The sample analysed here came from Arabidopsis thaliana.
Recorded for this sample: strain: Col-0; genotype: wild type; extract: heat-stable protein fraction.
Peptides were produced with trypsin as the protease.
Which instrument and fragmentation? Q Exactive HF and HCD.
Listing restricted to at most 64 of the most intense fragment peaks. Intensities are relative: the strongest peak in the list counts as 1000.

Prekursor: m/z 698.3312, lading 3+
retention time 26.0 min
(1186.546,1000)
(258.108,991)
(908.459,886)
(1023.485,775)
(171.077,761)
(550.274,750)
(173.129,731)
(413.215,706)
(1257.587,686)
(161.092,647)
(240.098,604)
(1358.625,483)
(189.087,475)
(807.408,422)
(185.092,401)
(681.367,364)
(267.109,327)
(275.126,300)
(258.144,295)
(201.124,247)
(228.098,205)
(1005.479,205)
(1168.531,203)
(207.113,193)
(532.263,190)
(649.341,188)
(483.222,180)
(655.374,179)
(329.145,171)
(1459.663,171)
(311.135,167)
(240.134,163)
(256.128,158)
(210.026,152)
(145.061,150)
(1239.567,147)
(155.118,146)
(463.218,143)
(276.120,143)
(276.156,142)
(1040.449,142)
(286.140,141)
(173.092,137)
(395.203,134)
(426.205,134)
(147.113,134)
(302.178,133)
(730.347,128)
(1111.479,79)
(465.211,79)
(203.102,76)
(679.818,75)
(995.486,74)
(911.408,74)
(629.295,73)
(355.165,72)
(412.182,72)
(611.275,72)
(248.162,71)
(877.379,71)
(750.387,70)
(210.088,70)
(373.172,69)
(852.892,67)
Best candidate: TSSLGSTTTAYDTGTVHHEK
Certainty: confident
PTMs: none
Molecular formula: C87H137N25O35
Theoretical neutral mass: 2091.9709 Da
Precursor error: +0.4 ppm
Explained intensity: 77%
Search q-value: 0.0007
Source protein: Dehydrin Xero 1 (XERO1, P25863)
Taxon: Arabidopsis thaliana
Neutral mass: 2091.972 Da
Residues the ladder does not order: T1-S2, G5-T7
Assigned peaks:
145.061	int. GS
147.113	y1
161.092	a2
171.077	b2-H2O
173.092	int. TA
173.129	int. SL-CO
185.092	int. TT-H2O
189.087	b2
201.124	int. SL
203.102	int. TT
207.113	y3++
258.108	b3-H2O
258.144	y2-H2O
267.109	int. HE
275.126	int. HH
276.120	b3
276.156	y2
395.203	y3-H2O
413.215	y3
532.263	y4-H2O
550.274	y4
629.295	y11++
649.341	y5
679.818	y12++
730.347	y13++
750.387	y6
807.408	y7
852.892	y16++
908.459	y8
1005.479	y9-H2O
1023.485	y9
1168.531	y10-H2O
1186.546	y10
1239.567	y11-H2O
1257.587	y11
1358.625	y12
1459.663	y13